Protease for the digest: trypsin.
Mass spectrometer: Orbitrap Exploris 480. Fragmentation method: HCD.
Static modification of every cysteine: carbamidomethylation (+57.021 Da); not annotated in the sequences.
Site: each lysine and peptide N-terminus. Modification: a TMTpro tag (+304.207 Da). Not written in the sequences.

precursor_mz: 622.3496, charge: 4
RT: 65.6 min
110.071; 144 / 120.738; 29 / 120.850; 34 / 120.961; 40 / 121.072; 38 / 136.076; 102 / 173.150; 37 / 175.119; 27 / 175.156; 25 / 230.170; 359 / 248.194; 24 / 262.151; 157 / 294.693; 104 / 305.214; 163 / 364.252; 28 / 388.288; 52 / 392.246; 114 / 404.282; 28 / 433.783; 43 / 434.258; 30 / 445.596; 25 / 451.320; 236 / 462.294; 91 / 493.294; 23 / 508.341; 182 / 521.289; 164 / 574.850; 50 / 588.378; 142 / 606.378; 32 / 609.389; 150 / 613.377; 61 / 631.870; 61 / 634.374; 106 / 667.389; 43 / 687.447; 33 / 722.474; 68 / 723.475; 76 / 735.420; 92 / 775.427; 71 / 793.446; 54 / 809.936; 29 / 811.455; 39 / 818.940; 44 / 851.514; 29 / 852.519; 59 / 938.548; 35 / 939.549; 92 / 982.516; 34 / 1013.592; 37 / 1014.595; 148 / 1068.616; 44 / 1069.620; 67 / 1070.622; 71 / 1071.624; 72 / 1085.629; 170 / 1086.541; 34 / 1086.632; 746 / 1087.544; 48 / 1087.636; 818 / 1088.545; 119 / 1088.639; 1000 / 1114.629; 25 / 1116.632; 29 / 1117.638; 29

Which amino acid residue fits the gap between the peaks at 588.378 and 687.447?
The gap is 99.069, which matches valine (V), residue mass 99.068.

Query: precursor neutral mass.
Mass (neutral) 2485.369 Da, computed as (m/z − 1.00728) × 4.

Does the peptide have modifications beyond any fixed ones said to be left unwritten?
None.

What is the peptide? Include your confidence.
EKGPQNATDSYVHK
How sure: confident, 99%

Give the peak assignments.
451.32: y1, 305.21: tag ion, 110.07: imm H, 588.38: y2, 294.69: y2(2+), 136.08: imm Y, 462.29: b3(2+), 775.43: b9(2+), 631.87: b6(2+), 574.85: b5(2+), 818.94: b10(2+), 433.78: b2(2+), 667.39: b7(2+), 687.45: y3, 434.26: b1, 809.94: b10-18(2+)

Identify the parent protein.
Pleiotropic regulator 1 (PLRG1, O43660), residues 67 to 80.

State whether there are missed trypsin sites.
1, C-terminal to K2.

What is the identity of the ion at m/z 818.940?
m/z: 818.940 | Ion: b10(2+) | Description: the first 10 residues (EKGPQNATDS), charge 2+

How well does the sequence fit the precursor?
The calculated m/z comes out at 622.3509, for an error of -2.2 ppm.